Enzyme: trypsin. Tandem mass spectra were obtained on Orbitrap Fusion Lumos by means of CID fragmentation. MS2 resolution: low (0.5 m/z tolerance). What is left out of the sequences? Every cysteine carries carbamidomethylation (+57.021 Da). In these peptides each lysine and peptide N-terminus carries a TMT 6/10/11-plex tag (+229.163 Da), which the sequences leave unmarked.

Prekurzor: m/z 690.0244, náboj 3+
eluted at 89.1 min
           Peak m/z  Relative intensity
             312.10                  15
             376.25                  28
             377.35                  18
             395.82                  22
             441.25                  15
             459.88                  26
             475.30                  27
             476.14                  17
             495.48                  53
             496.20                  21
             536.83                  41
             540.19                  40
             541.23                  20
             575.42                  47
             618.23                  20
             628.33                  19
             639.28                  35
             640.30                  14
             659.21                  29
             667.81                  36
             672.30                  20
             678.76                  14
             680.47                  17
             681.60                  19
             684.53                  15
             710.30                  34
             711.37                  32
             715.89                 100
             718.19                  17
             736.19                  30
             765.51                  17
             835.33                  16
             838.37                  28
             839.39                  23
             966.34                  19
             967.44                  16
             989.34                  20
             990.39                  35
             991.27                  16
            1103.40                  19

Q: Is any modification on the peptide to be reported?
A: No reportable modification.

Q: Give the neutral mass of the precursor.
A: 2067.051 Da. Working: subtract the proton mass 1.00728 from the m/z, then multiply by 3.

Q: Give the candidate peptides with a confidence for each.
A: NEWMQALQQAVVEHR (0.99)

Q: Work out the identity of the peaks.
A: 312.10 y(2); 441.25 y(3); 540.19 y(4); 541.23 y(4) M+1; 639.28 y(5); 640.30 y(5) M+1; 659.21 b(3); 710.30 y(6); 838.37 y(7); 966.34 y(8); 989.34 b(6)

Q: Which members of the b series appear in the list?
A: b3 and b6.

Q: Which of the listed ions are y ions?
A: y2, y3, y4, y5, y6, y7 and y8.

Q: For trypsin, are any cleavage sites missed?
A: None were missed.